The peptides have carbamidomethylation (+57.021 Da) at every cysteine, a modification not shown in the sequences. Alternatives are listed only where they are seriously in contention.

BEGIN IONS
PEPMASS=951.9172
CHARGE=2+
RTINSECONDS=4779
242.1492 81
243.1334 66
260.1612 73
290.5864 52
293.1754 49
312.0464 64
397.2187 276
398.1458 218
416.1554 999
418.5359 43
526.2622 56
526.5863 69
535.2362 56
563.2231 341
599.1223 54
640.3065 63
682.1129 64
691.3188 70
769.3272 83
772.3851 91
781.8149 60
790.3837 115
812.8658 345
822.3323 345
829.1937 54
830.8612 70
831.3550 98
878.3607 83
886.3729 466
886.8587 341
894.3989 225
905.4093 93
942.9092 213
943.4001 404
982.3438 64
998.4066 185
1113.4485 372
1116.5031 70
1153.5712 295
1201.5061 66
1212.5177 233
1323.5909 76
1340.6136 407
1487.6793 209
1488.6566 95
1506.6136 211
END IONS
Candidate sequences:
#1 DYHFKVDNDENEHQL | 0.99
Elemental formula: C82H115N23O30 | Calculated monoisotopic mass: 1901.8180 Da | Precursor error: +1.0 ppm | Matched intensity: 77% | Source protein: Nucleophosmin (NPM1, P06748) | Order not shown by the fragments: N8-E10
Interpreted peaks: 260.1612 -> y2 +QL, 397.2187 -> y3 +H, 526.2622 -> y4 +E, 640.3065 -> y5 +N, 998.4066 -> y8 +NDE, 1113.4485 -> y9 +D, 1212.5177 -> y10 +V, 1340.6136 -> y11 +K, 1487.6793 -> y12 +F, 812.8658 -> y13++ +H, 894.3989 -> y14++ +Y, 416.1554 -> b3 +DYH, 563.2231 -> b4 +F, 691.3188 -> b5 +K, 790.3837 -> b6 +V, 905.4093 -> b7 +D, 1506.6136 -> b12, 822.3323 -> b13++ +H, 886.3729 -> b14++ +Q, 242.1492 -> y2-H2O, 243.1334 -> y2-NH3, 1323.5909 -> y11-NH3, 398.1458 -> b3-H2O, 772.3851 -> b6-H2O, 942.9092 -> precursor-H2O++, 943.4001 -> precursor-NH3++

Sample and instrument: The material is from Homo sapiens. Recorded for this sample: material: cell lysate tryptic digest; method: 1D RP UHPLC-MS/MS, 360 min gradient. How were the ions fragmented? By HCD.